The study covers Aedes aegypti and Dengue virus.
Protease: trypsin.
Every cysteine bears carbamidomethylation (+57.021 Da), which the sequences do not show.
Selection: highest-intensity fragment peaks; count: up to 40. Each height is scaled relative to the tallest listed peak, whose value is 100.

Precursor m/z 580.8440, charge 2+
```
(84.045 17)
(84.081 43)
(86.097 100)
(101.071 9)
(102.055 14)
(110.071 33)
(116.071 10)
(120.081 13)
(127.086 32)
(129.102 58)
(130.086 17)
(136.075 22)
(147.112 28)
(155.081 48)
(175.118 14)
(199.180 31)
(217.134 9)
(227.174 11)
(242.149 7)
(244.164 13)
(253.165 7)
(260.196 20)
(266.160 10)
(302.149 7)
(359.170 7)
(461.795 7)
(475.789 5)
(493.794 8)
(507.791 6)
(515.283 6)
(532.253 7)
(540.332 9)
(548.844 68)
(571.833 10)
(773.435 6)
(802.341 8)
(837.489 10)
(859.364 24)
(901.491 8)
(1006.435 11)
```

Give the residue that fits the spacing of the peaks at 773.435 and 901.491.
Between the peaks lies a gap of 128.056, matching glutamine (Q), for which the residue mass is 128.059.

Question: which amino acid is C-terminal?
It is lysine (K).

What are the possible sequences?
LRM[+15.9949]DKLQLK (high)

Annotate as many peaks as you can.
84.045: immonium Q-NH3; 84.081: immonium K-NH3; 86.097: immonium L/I; 101.071: immonium Q; 129.102: y1-H2O; 130.086: y1-NH3; 147.112: y1; 253.165: b2-NH3; 260.196: y2; 507.791: b8++; 532.253: b4; 548.844: prec-CH4SO++; 571.833: prec-H2O++; 773.435: b6; 837.489: b7-CH4SO; 901.491: b7

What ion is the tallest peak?
m/z 86.097 represents immonium L/I, namely the immonium ion of leucine or isoleucine.